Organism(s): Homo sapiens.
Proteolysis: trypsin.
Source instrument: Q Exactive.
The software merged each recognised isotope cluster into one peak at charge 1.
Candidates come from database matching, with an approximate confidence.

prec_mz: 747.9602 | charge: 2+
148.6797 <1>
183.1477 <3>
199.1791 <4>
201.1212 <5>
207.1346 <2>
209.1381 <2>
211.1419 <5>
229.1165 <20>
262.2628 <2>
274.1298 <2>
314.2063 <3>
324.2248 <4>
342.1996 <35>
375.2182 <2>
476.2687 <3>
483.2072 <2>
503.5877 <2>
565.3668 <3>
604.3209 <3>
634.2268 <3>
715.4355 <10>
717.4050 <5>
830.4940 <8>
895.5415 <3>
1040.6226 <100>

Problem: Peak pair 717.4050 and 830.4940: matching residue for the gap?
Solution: Spacing 113.0890 -> leucine or isoleucine (L/I), residue mass 113.0841.

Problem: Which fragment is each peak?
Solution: 375.2182 y3, 476.2687 y4, 604.3209 y5, 717.4050 y6, 830.4940 y7, 1040.6226 y9, 229.1165 b2, 342.1996 b3, 201.1212 a2, 314.2063 a3, 183.1477 int LP-CO, 211.1419 int LP, 324.2248 int LLP, 565.3668 int PLLIQ

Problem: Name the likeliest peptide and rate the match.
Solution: LDLLPLLIQTVEK 0.99

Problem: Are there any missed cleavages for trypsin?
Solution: There are none.

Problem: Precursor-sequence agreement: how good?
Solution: Theoretical m/z = 747.9607, thus error = -0.7 ppm.

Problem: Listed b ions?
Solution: b2 and b3.